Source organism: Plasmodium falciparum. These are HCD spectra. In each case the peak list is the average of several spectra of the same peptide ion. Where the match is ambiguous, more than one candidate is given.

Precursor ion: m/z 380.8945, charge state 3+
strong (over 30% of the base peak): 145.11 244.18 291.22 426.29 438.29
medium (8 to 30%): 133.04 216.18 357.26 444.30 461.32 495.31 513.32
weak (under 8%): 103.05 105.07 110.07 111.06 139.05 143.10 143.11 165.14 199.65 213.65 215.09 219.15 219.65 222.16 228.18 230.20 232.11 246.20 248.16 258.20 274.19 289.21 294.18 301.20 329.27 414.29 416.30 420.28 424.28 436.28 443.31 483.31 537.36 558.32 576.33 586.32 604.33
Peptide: (itraq4)-VLSC(cam)VFK(itraq4)
Conf.: 0.99
Modified residues: an iTRAQ 4-plex tag on the N-terminus, carbamidomethylation on C4 and an iTRAQ 4-plex tag on K7
Molecular formula: C47[13C]6H89N11[15N]2O12S
Calculated mass: 1139.6616 Da
Explained intensity: 79%
Protein match: Fructose-bisphosphate aldolase (FBPA, Q7KQL9)
Residues: 216-222
Residues whose order the peaks leave open: none
What each peak is: 291.22 -> y1, 438.29 -> y2, 145.11 -> whole tag, 244.18 -> b1, 426.29 -> b3-18, 357.26 -> b2, 133.04 -> immonium C(cam), 216.18 -> a1, 444.30 -> b3, 576.33 -> a4, 586.32 -> b4-18, 537.36 -> y3, 416.30 -> a3, 604.33 -> b4, 329.27 -> a2, 219.65 -> y2^2, 274.19 -> y1-17, 420.28 -> y2-18